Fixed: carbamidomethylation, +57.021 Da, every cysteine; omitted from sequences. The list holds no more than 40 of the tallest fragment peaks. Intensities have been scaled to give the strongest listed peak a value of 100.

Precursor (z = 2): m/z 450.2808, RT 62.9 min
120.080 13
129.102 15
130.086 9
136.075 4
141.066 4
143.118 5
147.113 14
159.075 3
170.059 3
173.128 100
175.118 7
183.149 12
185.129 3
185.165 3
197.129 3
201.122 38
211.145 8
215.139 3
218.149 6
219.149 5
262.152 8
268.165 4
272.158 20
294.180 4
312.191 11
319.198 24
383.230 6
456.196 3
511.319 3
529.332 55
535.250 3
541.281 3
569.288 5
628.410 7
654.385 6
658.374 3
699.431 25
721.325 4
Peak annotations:
147.113 → y1 +K
218.149 → y2 +A
319.198 → y3 +T
529.332 → y5 +PI
628.410 → y6 +V
699.431 → y7 +A
201.122 → b2 +SL
272.158 → b3 +A
129.102 → y1-H2O
130.086 → y1-NH3
511.319 → y5-H2O
173.128 → a2
183.149 → internal-PI-CO
185.129 → internal-LA
197.129 → internal-VP
211.145 → internal-PI
215.139 → internal-IT
268.165 → internal-AVP
294.180 → internal-PIT-H2O
312.191 → internal-PIT
383.230 → internal-PITA
Proposed peptide: SLAVPITAK
How sure: very high, 99%
Modified residues: none | Elemental formula: C41H74N10O12 | Mass error: -1.9 ppm | Matched intensity: 82% | Backbone bonds with an ion: 6 of 8 | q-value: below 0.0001 | Protein match: Titin (Ttn, A0A8I5ZUN3) | Position in protein: 23541-23549 | Species: Rattus norvegicus

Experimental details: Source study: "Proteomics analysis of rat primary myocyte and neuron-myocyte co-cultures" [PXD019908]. Sample origin: Rattus norvegicus. The study asks how sympathetic neurons affect cardiomyocyte network dynamics and conduction, using neonatal rat cardiomyocyte monocultures and sympathetic stellate neuron–cardiomyocyte co-cultures. Label-free proteomics compared co-cultures with myocyte monocultures. Only the co-culture runs are in this set. Cleaved with trypsin. Spectra from Q Exactive.